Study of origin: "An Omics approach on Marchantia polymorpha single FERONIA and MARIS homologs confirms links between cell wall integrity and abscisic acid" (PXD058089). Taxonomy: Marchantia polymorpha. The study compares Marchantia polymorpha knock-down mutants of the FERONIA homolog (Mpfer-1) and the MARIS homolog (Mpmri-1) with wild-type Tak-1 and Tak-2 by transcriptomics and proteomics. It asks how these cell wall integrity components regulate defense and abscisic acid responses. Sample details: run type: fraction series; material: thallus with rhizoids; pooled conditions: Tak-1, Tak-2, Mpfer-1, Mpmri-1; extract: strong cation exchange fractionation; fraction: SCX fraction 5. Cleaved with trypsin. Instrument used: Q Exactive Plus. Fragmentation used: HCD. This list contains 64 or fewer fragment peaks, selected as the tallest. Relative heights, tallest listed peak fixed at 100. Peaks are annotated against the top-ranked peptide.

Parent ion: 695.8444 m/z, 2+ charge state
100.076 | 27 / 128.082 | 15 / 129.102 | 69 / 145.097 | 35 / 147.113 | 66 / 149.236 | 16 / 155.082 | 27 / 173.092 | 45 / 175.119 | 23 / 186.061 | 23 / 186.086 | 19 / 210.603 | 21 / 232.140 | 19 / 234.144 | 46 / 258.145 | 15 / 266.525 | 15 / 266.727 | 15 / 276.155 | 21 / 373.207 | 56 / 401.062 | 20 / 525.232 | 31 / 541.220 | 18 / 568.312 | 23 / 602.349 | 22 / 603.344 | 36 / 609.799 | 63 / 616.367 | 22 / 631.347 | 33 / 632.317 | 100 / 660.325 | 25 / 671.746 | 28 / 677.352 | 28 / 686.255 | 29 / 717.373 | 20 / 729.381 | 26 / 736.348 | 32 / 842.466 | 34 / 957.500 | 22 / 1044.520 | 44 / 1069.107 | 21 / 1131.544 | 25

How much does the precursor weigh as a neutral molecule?
M = (m/z − 1.00728) × 2 = 1389.674 Da.

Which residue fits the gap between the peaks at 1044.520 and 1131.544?
The peaks are 87.024 apart, matching serine (S) with residue mass 87.032.

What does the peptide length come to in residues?
13 amino acid residues.

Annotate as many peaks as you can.
y1 (147.11); y2 (276.16); y3 (373.21); y6 (729.38); y7 (842.47); y8 (957.50); y9 (1044.52); y10 (1131.54); y11(2+) (609.80); y12(2+) (660.33); b2 (173.09); y1-H2O (129.10); y2-H2O (258.15); b2-H2O (155.08); a2 (145.10)

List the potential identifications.
ATSSSDINNKPEK
How sure: high

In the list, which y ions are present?
y1, y2, y3, y6, y7, y8, y9, y10, y11 and y12.

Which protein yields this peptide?
GTD-binding domain-containing protein (Mp_6g15460, A0AAF6BSC3), residues 835 to 847 (not unique: other genes encoding it, 1).

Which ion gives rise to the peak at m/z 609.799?
Ion: y11(2+). m/z: 609.799. Corresponds to the last 11 residues (SSSDINNKPEK), charge 2+.

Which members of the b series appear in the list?
b2.